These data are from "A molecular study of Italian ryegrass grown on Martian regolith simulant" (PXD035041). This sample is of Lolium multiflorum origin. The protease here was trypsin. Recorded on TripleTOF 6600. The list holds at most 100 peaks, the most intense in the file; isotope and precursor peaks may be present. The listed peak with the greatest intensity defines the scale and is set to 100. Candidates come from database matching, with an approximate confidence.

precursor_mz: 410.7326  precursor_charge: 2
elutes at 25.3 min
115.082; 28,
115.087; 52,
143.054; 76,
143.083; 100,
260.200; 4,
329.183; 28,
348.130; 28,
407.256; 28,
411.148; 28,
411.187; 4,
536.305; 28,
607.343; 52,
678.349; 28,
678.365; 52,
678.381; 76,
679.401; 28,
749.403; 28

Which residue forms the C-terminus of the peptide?
Residue: lysine (K).

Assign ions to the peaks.
* 260.200 = y2
* 407.256 = y3
* 536.305 = y4
* 607.343 = y5
* 678.381 = y6
* 749.403 = y7
* 143.083 = b2
* 115.087 = a2

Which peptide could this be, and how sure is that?
AAAAEFLK, high, 99%

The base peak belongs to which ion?
The ion b2 accounts for m/z 143.083: the first 2 residues (AA), charge 1+.